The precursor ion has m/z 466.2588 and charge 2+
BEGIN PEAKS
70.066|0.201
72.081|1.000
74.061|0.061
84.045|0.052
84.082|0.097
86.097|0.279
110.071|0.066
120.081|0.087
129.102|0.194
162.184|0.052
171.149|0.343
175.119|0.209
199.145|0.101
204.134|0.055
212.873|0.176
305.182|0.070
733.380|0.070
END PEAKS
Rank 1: VVLDEATGK
Reliability: high
Modifications: none
Molecular formula: C40H70N10O15
Calculated mass: 930.5022 Da
Intensity explained: 75%
Bond coverage: 3 of 8
Measured neutral mass: 930.503 Da
Order taken from the database: L3-A6, G8-K9
Annotation: 72.081 (V immonium) | 171.149 (a2) | 86.097 (L/I immonium) | 129.102 (y1-H2O) | 199.145 (b2) | 84.082 (K-NH3 immonium) | 733.380 (y7) | 305.182 (y3) | 74.061 (T immonium) | 204.134 (y2) | 84.045 (E-H2O immonium)

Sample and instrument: The biological material was derived from Microbacterium sp. LEw-1055. The sample: strain: Viu22. Enzyme used for proteolysis: trypsin. MS/MS acquired on Q Exactive HF.